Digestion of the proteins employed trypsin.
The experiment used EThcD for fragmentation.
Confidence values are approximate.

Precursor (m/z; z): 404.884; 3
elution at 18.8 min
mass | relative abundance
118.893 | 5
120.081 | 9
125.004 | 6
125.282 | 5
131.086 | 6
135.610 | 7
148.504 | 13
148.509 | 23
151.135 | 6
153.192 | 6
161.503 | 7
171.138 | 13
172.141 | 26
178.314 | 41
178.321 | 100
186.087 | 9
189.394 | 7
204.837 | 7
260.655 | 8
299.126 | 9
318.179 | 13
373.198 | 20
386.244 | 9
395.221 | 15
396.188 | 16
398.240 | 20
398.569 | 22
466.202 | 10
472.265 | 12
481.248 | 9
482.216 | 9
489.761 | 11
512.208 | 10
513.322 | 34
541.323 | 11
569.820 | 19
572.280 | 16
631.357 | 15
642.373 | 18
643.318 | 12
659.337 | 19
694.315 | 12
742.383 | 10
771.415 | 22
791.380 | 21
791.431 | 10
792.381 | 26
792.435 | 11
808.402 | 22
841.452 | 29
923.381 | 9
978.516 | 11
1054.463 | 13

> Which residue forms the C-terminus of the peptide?
The residue is lysine (K).

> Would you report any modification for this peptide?
No, there is none to report.

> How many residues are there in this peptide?
Residue count: 11.

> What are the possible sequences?
FAHVVAENTPK (secure)

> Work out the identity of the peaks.
120.08 -> imm. F | 373.20 -> c3+ | 472.27 -> c4+ | 489.76 -> z9++ | 572.28 -> z5+ | 642.37 -> c6+ | 643.32 -> z6+ | 659.34 -> y6+ | 742.38 -> z7+ | 771.42 -> c7+ | 841.45 -> z8+ | 978.52 -> z9+

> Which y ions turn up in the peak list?
y6.

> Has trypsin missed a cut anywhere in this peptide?
No.

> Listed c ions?
c3, c4, c6 and c7.